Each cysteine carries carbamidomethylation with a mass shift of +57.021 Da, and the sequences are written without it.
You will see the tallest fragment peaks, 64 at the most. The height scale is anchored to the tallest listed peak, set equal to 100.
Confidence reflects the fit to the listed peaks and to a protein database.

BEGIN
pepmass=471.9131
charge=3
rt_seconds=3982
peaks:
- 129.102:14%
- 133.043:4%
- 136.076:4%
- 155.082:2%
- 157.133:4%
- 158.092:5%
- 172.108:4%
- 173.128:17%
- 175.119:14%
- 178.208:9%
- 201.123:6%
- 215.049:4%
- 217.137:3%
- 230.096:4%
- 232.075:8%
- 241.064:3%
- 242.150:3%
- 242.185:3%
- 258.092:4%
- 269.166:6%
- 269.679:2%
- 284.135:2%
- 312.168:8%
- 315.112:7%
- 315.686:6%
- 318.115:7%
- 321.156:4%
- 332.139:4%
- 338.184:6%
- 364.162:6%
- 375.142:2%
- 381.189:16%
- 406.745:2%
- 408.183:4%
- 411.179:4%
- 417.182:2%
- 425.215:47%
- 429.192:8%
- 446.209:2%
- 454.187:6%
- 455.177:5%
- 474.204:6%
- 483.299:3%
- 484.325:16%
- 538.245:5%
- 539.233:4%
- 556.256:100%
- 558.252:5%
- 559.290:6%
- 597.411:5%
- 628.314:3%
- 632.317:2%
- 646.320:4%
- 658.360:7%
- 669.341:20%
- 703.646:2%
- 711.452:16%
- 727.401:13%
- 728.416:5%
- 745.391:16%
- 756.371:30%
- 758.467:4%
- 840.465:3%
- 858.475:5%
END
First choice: LKEGMVSIMSYR
Conf.: 98%
Calculated monoisotopic mass: 1412.7156 Da
Share of listed intensity explained: 56%
Bonds covered: 8 of 11
Fragment matches:
mz,ion
556.256,y4
425.215,y3
756.371,y6
669.341,y5
173.128,internal SI-CO
745.391,b7
175.119,y1
658.360,b6
559.290,b5
338.184,y2
201.123,internal SI
158.092,y1-NH3
538.245,y4-H2O
858.475,b8
136.076,imm. Y
539.233,y4-NH3
321.156,y2-NH3
408.183,y3-NH3
840.465,b8-H2O
242.185,b2
446.209,internal KEGM
417.182,internal EGMV

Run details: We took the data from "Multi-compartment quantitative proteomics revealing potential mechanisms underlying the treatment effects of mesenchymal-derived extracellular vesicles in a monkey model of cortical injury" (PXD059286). Sampled organism(s): Macaca mulatta. Sample details: material: depleted plasma; health: cortical injury of primary motor cortex; time: 14 days after injury (before second infusion). Enzyme used for proteolysis: trypsin. The peptide ions were fragmented by HCD; the mass spectrometer was Orbitrap Fusion Lumos.